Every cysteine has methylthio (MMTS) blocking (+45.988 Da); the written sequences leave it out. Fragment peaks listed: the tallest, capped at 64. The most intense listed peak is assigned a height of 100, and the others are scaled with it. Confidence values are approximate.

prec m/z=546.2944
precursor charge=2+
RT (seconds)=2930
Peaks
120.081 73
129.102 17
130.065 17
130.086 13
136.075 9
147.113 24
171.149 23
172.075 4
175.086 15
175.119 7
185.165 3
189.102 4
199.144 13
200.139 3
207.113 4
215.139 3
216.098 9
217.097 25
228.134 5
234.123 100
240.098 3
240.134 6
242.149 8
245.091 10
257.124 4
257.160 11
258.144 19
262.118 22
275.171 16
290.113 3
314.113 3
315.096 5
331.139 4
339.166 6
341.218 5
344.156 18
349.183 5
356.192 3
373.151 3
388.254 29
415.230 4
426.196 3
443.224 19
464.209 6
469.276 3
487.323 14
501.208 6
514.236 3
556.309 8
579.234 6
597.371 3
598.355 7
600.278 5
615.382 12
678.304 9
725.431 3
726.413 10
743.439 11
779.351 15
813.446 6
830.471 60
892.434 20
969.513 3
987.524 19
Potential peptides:
  NFSQQVLQK [0.99]
Elemental formula: C48H78N14O15; Monoisotopic mass: 1090.5771 Da; Mass error: -2.6 ppm; Bond coverage: 7 of 8; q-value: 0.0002; From protein: Eukaryotic translation initiation factor 3 subunit D (AXG93_4794s1230, A0A176VGQ9); Position in protein: 324-332; Measured neutral mass: 1090.574 Da; Order not fixed by the main ion series: N1-F2
Matched peaks:
| m/z | ion |
|---|---|
| 120.081 | immonium F |
| 129.102 | y1-H2O |
| 130.086 | y1-NH3 |
| 147.113 | y1 |
| 200.139 | internal QV-CO |
| 216.098 | internal SQ |
| 228.134 | internal QV |
| 234.123 | a2 |
| 242.149 | internal LQ |
| 245.091 | b2-NH3 |
| 257.124 | internal QQ |
| 257.160 | y2-H2O |
| 258.144 | y2-NH3 |
| 262.118 | b2 |
| 275.171 | y2 |
| 331.139 | b3-H2O |
| 341.218 | internal QVL |
| 344.156 | internal SQQ |
| 356.192 | internal QQV |
| 388.254 | y3 |
| 443.224 | internal SQQV |
| 469.276 | internal QQVL |
| 487.323 | y4 |
| 598.355 | y5-NH3 |
| 615.382 | y5 |
| 726.413 | y6-NH3 |
| 743.439 | y6 |
| 813.446 | y7-NH3 |
| 830.471 | y7 |

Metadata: Biological source: Marchantia polymorpha. Digestion protease: trypsin. Instrument: Orbitrap Exploris 480; fragmentation: HCD.